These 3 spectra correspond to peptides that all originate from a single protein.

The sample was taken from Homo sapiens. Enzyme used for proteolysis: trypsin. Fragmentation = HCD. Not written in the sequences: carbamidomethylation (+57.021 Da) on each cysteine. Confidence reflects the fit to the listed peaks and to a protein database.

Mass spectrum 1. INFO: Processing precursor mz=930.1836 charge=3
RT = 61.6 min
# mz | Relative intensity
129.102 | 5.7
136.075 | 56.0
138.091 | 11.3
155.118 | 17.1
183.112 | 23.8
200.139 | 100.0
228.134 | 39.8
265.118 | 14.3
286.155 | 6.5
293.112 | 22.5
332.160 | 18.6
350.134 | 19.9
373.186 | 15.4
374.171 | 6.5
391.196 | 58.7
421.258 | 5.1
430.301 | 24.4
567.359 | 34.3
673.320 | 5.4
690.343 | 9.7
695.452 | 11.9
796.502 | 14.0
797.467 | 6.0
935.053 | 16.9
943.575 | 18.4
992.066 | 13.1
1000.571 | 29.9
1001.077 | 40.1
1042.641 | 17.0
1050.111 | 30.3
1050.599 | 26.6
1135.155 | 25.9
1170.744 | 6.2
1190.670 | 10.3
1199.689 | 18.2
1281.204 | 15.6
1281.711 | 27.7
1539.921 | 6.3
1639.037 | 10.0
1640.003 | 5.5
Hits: {"NLYEGLVMTEVQIQKVFTKHGLLK": "99%"}
Peak identities: y4 (430.301), y5 (567.359), y6 (695.452), y7 (796.502), y8 (943.575), y9 (1042.641), y10 (1170.744), y13 (1539.921), y16²⁺ (935.053), y17²⁺ (1000.571), y18²⁺ (1050.111), y20²⁺ (1135.155), y21²⁺ (1199.689), y22²⁺ (1281.204), b2 (228.134), b3 (391.196), b6 (690.343), y1-H2O (129.102), y17-NH3²⁺ (992.066), y21-H2O²⁺ (1190.670), b3-H2O (373.186), b3-NH3 (374.171), b6-NH3 (673.320), a2 (200.139), internal YE-CO (265.118), internal YE (293.112), internal YEG (350.134), internal HGLL (421.258), immonium Y (136.075), y17²⁺+i (1001.077), y22²⁺+i (1281.711)

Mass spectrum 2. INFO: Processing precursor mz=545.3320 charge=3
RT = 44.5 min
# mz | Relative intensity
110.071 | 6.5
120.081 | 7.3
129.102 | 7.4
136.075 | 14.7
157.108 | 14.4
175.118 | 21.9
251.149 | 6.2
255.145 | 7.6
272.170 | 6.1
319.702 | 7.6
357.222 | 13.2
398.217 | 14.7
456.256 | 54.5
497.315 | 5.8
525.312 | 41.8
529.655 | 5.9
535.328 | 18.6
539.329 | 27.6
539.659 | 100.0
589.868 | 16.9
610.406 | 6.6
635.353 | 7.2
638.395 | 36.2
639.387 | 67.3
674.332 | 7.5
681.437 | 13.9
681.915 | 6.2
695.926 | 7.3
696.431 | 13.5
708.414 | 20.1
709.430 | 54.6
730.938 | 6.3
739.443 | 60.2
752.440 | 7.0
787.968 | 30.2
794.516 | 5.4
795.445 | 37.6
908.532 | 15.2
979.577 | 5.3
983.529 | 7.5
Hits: {"RSLPALALSLRPSPR": "99%"}
Peak identities: y1 (175.118), y2 (272.170), y4 (456.256), y12²⁺ (639.387), y13²⁺ (695.926), y14²⁺ (739.443), b3 (357.222), b5 (525.312), b6 (638.395), b6²⁺ (319.702), b7 (709.430), b11²⁺ (589.868), b13²⁺ (681.915), y1-H2O (157.108), y2-NH3 (255.145), y6-NH3 (708.414), y7-NH3 (795.445), y8-NH3 (908.532), y14-NH3²⁺ (730.938), a5 (497.315), a7 (681.437), precursor-H2O³⁺ (539.329), precursor-NH3³⁺ (539.659)

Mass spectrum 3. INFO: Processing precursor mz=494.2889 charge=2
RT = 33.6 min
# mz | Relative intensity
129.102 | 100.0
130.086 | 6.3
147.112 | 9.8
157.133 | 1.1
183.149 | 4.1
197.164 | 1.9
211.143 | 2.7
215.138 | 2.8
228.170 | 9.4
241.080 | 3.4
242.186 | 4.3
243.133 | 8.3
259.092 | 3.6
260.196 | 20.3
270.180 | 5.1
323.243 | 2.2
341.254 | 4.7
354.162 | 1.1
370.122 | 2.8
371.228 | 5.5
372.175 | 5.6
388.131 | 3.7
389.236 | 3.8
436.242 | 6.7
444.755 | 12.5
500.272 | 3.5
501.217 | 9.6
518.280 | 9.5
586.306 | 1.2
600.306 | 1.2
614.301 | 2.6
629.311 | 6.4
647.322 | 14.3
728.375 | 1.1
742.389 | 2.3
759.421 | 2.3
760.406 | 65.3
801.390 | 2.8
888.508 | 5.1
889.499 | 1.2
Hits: {"VKLEEQ(+0.98)LK": "99%"}
Peak identities: y1 (147.112), y2 (260.196), y3 (389.236), y4 (518.280), y5 (647.322), y6 (760.406), y7 (888.508), y7²⁺ (444.755), b2 (228.170), b3 (341.254), b6 (728.375), y1-H2O (129.102), y1-NH3 (130.086), y2-H2O (242.186), y3-H2O (371.228), y4-H2O (500.272), y5-H2O (629.311), y6-H2O (742.389), y7-NH3²⁺ (436.242), b2-NH3 (211.143), b3-H2O (323.243), internal LE-CO (215.138), internal EE-H2O (241.080), internal LE (243.133), internal EE (259.092), internal LEE-H2O (354.162), internal EEQ(+0.98)-H2O (370.122), internal LEE (372.175), internal EEQ(+0.98) (388.131), internal LEEQ(+0.98) (501.217)

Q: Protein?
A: GrpE protein homolog 1, mitochondrial (GRPEL1, Q9HAV7).

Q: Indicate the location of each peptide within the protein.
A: RSLPALALSLRPSPR (11-25), VKLEEQLK (65-72), NLYEGLVMTEVQIQKVFTKHGLLK (139-162).

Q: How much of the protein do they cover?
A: In residues: 47 of 217, or 22%.